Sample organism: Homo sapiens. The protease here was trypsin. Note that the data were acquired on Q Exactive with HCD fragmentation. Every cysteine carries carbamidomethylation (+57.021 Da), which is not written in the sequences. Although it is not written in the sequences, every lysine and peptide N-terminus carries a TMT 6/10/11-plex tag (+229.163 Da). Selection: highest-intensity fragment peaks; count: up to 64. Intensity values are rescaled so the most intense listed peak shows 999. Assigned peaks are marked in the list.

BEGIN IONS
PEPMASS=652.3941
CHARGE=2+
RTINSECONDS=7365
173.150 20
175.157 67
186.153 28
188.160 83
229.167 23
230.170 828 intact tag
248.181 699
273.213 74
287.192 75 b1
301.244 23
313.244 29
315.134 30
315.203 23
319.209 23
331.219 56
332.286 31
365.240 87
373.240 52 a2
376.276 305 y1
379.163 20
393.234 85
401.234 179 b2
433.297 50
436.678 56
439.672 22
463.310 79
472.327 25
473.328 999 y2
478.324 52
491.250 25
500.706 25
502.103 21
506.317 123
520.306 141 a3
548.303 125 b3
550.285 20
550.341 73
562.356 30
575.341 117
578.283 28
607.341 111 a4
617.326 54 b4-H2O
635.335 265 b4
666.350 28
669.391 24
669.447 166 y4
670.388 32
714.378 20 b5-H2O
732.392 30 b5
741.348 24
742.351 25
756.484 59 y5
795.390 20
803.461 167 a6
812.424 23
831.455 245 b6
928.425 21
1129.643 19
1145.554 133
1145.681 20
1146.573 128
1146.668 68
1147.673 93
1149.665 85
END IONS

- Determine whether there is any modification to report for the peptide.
  None.

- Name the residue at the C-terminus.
  K, lysine.

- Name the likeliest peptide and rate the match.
  GNFSPVPK
Conf.: 99%

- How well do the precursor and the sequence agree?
  The error is +2.7 ppm relative to the theoretical m/z of 652.3924.

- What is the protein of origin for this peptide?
  Rab GTPase-activating protein 1-like (RABGAP1L, Q5R372), residues 289 to 296.

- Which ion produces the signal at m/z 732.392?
  The ion observed at m/z 732.392 is b5. It represents the first 5 residues (GNFSP), charge 1+.

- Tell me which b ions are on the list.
  b1, b2, b3, b4, b5 and b6.